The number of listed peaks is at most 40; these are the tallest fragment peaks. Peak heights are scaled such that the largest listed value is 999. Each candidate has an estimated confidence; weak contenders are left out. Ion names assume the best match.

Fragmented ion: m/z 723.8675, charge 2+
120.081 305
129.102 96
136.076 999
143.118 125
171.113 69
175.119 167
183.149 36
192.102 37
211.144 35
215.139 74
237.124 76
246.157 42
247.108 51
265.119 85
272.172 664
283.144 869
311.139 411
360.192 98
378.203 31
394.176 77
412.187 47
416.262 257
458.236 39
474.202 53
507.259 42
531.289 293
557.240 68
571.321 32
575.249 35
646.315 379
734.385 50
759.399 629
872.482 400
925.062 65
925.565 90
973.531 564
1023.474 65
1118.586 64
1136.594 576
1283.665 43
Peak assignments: 175.119 y1 +R, 246.157 y2 +A, 416.262 y4 +AV, 531.289 y5 +D, 646.315 y6 +D, 759.399 y7 +I, 872.482 y8 +L, 973.531 y9 +T, 1136.594 y10 +Y, 1283.665 y11 +F, 311.139 b2 +YF, 474.202 b3 +Y, 575.249 b4 +T, 1118.586 y10-H2O, 557.240 b4-H2O, 283.144 a2, 143.118 AV-CO internal, 171.113 AV internal, 215.139 TL internal, 237.124 YT-CO internal, 247.108 YT-H2O internal, 265.119 YT internal, 360.192 YTL-H2O internal, 378.203 YTL internal, 394.176 FYT-H2O internal, 412.187 FYT internal, 120.081 imm(F), 136.076 imm(Y)
Peptide matches:
1. YFYTLIDDAVAR - 99%
PTMs: none; Elemental formula: C68H99N15O20; Theoretical neutral mass: 1445.7191 Da; Precursor error: +0.9 ppm; Share of listed intensity explained: 85%; Cleavages seen: 10 of 11; Protein match: Isocitrate dehydrogenase [NADP] (GQ588_09790, A0A857DJC6); Position in protein: 244-255; Organism: Dehalobacter restrictus; Precursor neutral mass: 1445.720 Da; Termini: one end was not made by the enzyme; Order not fixed by the main ion series: A9-V10

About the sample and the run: Proteins were proteolysed with trypsin. Instrument: Orbitrap Exploris 480 (fragmentation by HCD).